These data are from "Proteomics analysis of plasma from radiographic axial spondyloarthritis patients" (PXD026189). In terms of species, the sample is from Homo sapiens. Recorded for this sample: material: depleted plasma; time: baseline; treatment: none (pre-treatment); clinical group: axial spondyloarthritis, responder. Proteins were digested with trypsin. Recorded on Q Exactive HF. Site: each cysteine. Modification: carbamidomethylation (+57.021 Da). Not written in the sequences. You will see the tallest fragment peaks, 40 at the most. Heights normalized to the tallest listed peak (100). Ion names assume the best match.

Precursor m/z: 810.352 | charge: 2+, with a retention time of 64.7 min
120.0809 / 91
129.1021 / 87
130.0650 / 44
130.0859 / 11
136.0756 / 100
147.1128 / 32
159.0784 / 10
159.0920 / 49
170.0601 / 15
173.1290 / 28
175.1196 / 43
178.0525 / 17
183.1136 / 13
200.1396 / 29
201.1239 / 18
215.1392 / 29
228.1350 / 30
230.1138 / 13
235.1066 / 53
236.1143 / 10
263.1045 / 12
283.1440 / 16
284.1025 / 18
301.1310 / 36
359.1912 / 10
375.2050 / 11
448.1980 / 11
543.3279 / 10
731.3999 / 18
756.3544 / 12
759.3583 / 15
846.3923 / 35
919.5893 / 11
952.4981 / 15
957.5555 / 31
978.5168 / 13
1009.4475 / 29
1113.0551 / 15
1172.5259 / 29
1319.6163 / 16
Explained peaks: 136.0756 (imm Y), 120.0809 (imm F), 129.1021 (y1-H2O), 159.0920 (imm W), 301.1310 (b2), 846.3923 (y8), 147.1128 (y1), 1172.5259 (y10), 1009.4475 (y9), 284.1025 (b2-NH3), 759.3583 (y7), 130.0859 (y1-NH3), 448.1980 (b3), 359.1912 (y3)
Candidate: WNFYYSPQ[Deamidated]SSPDK, probability 95%
PTMs: deamidation on Q8; Formula: C76H98N16O24; Monoisotopic mass: 1618.6940 Da; Share of listed intensity explained: 51%; Cleavages seen: 7 of 12; Protein match: Apolipoprotein B-100 (APOB, P04114); Location: 4022-4034; Precursor neutral mass: 1618.689 Da